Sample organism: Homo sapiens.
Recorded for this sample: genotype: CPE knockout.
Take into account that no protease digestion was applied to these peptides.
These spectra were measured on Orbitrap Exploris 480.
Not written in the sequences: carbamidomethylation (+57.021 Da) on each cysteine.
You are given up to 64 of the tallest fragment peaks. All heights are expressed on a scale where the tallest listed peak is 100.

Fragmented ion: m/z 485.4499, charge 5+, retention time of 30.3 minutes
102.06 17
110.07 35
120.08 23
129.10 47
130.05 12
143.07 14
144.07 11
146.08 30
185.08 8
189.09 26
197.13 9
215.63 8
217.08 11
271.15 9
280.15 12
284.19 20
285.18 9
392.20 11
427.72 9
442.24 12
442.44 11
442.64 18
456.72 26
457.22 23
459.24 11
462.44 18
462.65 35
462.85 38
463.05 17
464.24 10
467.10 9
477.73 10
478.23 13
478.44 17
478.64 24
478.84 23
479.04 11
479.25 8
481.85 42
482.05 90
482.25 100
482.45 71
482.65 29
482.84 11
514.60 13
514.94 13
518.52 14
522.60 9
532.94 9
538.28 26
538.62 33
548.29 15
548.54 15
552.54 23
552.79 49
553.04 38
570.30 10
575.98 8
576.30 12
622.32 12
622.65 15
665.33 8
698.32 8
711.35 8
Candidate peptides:
1. DTHKSEIAHRFKDLGEEHFK-(amid) [fairly high, 90%]
Mods: amidation on the C-terminus | Formula: C107H163N33O32 | Monoisotopic mass: 2422.2142 Da | Error: -0.4 ppm | Share of listed intensity explained: 61% | Bonds covered: 8 of 19 | Protein match: Albumin (ALB, P02769) | Organism: Bos taurus | Neutral mass: 2422.213 Da | Order not fixed by the main ion series: H3-E6, H9-D13, L14-E16, H18-K20
Fragment assignments:
102.06 17 imm E
110.07 35 imm H
120.08 23 imm F
129.10 47 y1-NH3
130.05 12 ?
143.07 14 ?
144.07 11 ?
146.08 30 ?
185.08 8 ?
189.09 26 a2
197.13 9 ?
215.63 8 y3^2+
217.08 11 b2
271.15 9 y4-H2O^2+
280.15 12 y4^2+
284.19 20 ?
285.18 9 ?
392.20 11 ?
427.72 9 ?
442.24 12 y18^5+
442.44 11 y18^5+ isotope
442.64 18 y18^5+ 2nd isotope
456.72 26 ?
457.22 23 ?
459.24 11 ?
462.44 18 y19^5+
462.65 35 y19^5+ isotope
462.85 38 y19^5+ 2nd isotope
463.05 17 y19^5+ 3rd isotope
464.24 10 ?
467.10 9 ?
477.73 10 ?
478.23 13 ?
478.44 17 ?
478.64 24 ?
478.84 23 ?
479.04 11 ?
479.25 8 ?
481.85 42 parent-H2O^5+
482.05 90 parent-NH3^5+
482.25 100 parent-NH3^5+ isotope
482.45 71 parent-NH3^5+ 2nd isotope
482.65 29 parent-NH3^5+ 3rd isotope
482.84 11 ?
514.60 13 y12^3+
514.94 13 y12^3+ isotope
518.52 14 ?
522.60 9 b13^3+
532.94 9 ?
538.28 26 y13^3+
538.62 33 y13^3+ isotope
548.29 15 ?
548.54 15 ?
552.54 23 ?
552.79 49 ?
553.04 38 ?
570.30 10 ?
575.98 8 y14^3+
576.30 12 ?
622.32 12 b16^3+
622.65 15 b16^3+ isotope
665.33 8 b17^3+
698.32 8 b6
711.35 8 ?